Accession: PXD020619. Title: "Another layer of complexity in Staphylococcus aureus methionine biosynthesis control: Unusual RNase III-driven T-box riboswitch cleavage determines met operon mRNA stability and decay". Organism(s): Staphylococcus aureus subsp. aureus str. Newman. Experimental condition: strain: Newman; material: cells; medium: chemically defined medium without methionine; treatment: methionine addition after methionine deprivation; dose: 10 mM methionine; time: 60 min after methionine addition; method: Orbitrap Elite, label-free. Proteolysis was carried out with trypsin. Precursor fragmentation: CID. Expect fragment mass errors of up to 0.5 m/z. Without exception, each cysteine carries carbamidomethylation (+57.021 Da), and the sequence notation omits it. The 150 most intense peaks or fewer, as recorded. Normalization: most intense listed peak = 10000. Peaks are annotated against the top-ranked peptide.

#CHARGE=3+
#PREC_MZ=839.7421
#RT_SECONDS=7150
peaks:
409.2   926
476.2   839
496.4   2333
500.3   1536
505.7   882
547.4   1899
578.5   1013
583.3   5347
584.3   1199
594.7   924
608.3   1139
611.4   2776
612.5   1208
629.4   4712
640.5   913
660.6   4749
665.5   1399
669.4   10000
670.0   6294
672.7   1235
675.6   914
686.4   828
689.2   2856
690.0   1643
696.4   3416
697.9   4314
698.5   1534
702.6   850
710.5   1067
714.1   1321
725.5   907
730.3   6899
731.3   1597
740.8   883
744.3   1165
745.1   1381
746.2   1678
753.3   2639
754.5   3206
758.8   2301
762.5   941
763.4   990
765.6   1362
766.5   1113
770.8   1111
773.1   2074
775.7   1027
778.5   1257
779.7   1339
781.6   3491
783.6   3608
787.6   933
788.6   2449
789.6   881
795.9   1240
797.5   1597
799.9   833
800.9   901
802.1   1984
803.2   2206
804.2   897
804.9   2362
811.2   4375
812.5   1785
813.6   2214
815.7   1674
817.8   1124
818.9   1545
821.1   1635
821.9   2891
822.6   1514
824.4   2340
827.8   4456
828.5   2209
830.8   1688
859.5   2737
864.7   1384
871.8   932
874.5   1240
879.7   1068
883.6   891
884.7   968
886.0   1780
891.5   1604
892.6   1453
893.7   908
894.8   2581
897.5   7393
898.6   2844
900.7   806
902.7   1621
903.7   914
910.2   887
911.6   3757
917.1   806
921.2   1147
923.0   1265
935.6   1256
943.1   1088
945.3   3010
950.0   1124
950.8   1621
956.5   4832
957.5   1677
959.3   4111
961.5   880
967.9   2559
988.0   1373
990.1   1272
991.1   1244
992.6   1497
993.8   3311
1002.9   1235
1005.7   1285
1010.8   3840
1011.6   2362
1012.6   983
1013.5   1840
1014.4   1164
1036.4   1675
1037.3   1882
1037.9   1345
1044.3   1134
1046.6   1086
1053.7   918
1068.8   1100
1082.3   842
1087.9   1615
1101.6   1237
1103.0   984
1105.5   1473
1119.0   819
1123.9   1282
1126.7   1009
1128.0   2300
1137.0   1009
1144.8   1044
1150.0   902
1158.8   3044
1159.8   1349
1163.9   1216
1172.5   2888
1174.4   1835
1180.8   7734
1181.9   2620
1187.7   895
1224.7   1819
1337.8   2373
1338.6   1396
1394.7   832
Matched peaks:
mz,ion
409.2,y3
496.4,y4
583.3,y5
696.4,y6
783.6,y7
897.5,y8
1010.8,y9
1180.8,y11
753.3,y14²⁺
781.6,y15²⁺
894.8,y17²⁺
945.3,y18²⁺
629.4,b5
730.3,b6
956.5,b8
1013.5,b9
1224.7,b11
1337.8,b12
669.4,b12²⁺
1394.7,b13
697.9,b13²⁺
754.5,b14²⁺
811.2,b15²⁺
911.6,b17²⁺
660.6,b12-H2O²⁺
959.3,b18-H2O²⁺
584.3,y5+i
731.3,b6+i
898.6,y8+i
957.5,b8+i
1014.4,b9+i
1181.9,y11+i
1338.6,b12+i
Matches:
#1 M[+15.9949]CPIE[-18.0106]TPEGPNIGLINSLSSYAR	55%
#2 M[+15.9949]CPIET[-18.0106]PEGPNIGLINSLSSYAR	15%
#3 M[+15.9949]CPIETPE[-18.0106]GPNIGLINSLSSYAR	5%
Measured neutral mass: 2516.204 Da